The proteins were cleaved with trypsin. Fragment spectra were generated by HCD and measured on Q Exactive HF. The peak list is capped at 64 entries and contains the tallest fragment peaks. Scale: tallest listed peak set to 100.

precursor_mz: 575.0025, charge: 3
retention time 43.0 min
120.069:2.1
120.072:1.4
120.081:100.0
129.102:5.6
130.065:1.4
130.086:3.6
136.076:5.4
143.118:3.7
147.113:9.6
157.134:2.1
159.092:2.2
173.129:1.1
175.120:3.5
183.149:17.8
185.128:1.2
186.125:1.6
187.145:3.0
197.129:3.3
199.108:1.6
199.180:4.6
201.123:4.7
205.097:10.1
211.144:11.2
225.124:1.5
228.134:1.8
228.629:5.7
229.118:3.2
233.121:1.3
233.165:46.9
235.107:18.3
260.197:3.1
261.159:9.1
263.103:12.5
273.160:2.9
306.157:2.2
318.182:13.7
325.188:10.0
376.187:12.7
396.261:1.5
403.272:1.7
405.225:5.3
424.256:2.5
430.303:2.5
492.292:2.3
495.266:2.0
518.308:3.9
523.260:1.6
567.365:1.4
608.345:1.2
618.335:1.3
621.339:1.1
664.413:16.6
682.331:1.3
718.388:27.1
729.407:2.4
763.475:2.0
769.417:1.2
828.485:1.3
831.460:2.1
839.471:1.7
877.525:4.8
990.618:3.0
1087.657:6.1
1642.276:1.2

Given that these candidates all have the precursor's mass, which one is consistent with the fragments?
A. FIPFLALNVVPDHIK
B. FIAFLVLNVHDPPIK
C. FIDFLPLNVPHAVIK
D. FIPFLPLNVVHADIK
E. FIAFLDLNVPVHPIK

Which one? C, FIDFLPLNVPHAVIK. b and y ions matched: 3 for A, 3 for B, 12 for C, 3 for D and 3 for E.

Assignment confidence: 99%
Fragment annotation:
147.11 → y1
260.20 → y2
430.30 → y4
567.37 → y5
664.41 → y6
763.48 → y7
877.53 → y8
990.62 → y9
1087.66 → y10
261.16 → b2
376.19 → b3
523.26 → b4
129.10 → y1-H2O
130.09 → y1-NH3
618.34 → b5-H2O
233.17 → a2
183.15 → internal LP-CO
197.13 → internal VP
201.12 → internal ID-CO
211.14 → internal LP
228.13 → internal LN
229.12 → internal ID
235.11 → internal DF-CO
263.10 → internal DF
306.16 → internal PHA
325.19 → internal PLN
405.23 → internal VPHA
424.26 → internal PLNV
518.31 → internal PHAVI
120.08 → Imm-F